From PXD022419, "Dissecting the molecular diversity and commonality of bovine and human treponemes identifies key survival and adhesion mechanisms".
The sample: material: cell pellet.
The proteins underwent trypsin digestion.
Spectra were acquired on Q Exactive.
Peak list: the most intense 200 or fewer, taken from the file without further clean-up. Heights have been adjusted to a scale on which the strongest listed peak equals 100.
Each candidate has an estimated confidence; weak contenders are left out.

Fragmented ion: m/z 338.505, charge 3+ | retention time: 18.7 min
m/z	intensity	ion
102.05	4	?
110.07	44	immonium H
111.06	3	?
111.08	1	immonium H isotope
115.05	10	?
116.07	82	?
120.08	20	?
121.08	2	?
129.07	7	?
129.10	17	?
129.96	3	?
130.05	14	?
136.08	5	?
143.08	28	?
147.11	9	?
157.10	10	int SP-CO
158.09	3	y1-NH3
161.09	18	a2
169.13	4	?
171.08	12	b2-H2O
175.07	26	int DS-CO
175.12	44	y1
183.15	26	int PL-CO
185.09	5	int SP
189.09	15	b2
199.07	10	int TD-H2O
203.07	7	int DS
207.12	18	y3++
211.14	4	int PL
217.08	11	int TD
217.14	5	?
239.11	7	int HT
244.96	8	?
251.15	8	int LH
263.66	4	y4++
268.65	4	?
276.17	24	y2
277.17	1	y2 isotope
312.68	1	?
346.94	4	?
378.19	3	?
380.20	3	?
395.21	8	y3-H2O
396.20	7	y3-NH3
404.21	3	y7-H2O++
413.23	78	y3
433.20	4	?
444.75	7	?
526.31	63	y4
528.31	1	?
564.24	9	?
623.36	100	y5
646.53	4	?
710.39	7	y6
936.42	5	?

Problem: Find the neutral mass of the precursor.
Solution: Computed: 1012.493 Da. Method: (m/z − 1.00728) × 3.

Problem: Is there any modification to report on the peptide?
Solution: None.

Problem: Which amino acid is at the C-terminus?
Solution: Arginine [R].

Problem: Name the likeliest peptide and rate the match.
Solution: STDSPLHTR (0.99)

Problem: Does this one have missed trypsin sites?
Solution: Missed sites: 0.

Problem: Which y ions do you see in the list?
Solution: y1, y2, y3, y4, y5 and y6.

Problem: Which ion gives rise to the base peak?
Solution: m/z 623.36 = y5; the last 5 residues (PLHTR), charge 1+.

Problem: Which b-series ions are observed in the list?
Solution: b2.